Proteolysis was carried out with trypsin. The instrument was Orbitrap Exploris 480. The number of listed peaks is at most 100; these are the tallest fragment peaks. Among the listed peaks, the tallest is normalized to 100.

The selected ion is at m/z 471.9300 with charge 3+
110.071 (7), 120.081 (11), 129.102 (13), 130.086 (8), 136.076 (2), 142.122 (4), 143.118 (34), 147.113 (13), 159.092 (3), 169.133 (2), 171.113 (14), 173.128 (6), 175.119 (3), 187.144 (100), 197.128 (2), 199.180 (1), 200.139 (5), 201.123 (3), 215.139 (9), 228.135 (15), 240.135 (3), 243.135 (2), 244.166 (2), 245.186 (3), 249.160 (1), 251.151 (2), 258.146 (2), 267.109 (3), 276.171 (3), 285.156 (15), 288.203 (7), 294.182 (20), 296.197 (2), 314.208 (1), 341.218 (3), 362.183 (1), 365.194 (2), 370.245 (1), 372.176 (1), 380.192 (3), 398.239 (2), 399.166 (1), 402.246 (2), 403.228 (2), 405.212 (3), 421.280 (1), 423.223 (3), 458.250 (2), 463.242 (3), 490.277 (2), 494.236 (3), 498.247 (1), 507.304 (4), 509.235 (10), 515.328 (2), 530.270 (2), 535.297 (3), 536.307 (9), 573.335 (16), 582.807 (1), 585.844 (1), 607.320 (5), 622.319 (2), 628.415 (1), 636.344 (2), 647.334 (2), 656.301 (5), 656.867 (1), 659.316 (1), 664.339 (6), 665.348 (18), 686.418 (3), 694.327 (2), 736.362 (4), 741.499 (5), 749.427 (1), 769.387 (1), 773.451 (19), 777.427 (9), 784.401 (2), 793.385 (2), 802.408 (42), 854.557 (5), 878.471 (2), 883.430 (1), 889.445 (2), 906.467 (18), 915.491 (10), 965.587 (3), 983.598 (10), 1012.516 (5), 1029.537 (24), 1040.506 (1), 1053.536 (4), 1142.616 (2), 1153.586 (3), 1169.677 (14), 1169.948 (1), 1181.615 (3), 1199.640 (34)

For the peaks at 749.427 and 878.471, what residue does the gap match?
The difference is 129.044, which corresponds to glutamate (E), residue mass 129.043.

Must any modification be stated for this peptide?
None to report.

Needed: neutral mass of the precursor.
1412.768 Da, i.e. (m/z − 1.00728) × 3.

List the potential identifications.
TIGLNLHELEFK
Probability correct: 99%
Close rivals: nothing close

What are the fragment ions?
imm H: 110.071
imm F: 120.081
y1-H2O: 129.102
y1-NH3: 130.086
internal IG-CO: 143.118
y1: 147.113
internal IG: 171.113
a2: 187.144
b2-H2O: 197.128
internal LN-CO: 200.139
b2: 215.139
internal LN: 228.135
internal EL: 243.135
a3: 244.166
internal LH: 251.151
internal HE: 267.109
y2-H2O: 276.171
internal GLN: 285.156
y2: 294.182
internal LNL: 341.218
internal LHE-H2O: 362.183
internal NLH: 365.194
internal ELE: 372.176
internal LHE: 380.192
internal IGLN: 398.239
y3-H2O: 405.212
y3: 423.223
y7++: 458.250
internal NLHE: 494.236
internal HELE: 509.235
y4: 536.307
y5-H2O: 647.334
y11++: 656.867
y5: 665.348
b7: 749.427
y6-H2O: 784.401
y6: 802.408
b8: 878.471
y7: 915.491
y8-NH3: 1012.516
y8: 1029.537
y9: 1142.616
y10: 1199.640